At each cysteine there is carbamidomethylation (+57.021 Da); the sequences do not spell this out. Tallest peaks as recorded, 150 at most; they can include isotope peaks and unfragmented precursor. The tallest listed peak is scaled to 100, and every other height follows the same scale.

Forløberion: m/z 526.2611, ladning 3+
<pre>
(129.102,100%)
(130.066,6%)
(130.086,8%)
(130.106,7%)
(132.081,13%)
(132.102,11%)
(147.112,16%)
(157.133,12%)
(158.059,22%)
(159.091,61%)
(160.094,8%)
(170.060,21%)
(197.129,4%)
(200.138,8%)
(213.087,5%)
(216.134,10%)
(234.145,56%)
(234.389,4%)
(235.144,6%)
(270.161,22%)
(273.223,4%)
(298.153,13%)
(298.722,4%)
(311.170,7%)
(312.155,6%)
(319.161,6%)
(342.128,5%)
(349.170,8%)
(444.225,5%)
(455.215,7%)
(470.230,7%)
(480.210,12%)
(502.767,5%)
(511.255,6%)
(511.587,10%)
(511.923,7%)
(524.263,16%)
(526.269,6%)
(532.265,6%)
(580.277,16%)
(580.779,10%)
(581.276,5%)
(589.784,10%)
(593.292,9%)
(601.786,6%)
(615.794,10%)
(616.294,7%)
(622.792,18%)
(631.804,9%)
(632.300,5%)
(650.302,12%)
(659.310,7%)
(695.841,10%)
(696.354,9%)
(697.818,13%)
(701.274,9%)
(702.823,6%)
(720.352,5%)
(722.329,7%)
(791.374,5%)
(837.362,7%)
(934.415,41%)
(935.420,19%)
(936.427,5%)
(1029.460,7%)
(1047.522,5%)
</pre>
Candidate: WKEAKPDELMDSK, near certain, 99%
Modified residues: none | Formula: C69H109N17O23S | Monoisotopic mass: 1575.7603 Da | Precursor error: +0.7 ppm | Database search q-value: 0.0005 | Protein match: Vesicle-associated membrane protein-associated protein A (VAPA, Q9P0L0) | Species: Homo sapiens | Measured neutral mass: 1575.761 Da | Peptide ends: one end was not made by the enzyme | Order taken from the database: A4-K5
Explained peaks: 129.10 -> y1-18; 159.09 -> Imm-W; 234.15 -> y2; 934.42 -> y8; 935.42 -> y8 isotope; 622.79 -> y11-18^2+; 147.11 -> y1; 298.15 -> b2-17; 480.21 -> y4; 216.13 -> y2-18; 695.84 -> y12^2+; 701.27 -> int. PDELMD; 631.80 -> y11^2+; 593.29 -> y5; 349.17 -> y3; 130.09 -> y1-17; 160.09 -> Imm-W isotope; 455.22 -> int. PDEL; 837.36 -> y7; 130.11 -> y1-18 isotope; 722.33 -> y6; 444.23 -> b3; 632.30 -> y11^2+ isotope; 936.43 -> y8 2nd isotope; 342.13 -> int. PDE

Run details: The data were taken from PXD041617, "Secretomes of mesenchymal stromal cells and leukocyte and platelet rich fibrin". The sample originates from Homo sapiens. Recorded for this sample: material: L-PRF conditioned medium; extract: conditioned medium, 3 kDa ultrafiltration. The proteins had been digested by trypsin. The fragmentation method was HCD, and the measurements were made on LTQ Orbitrap Elite.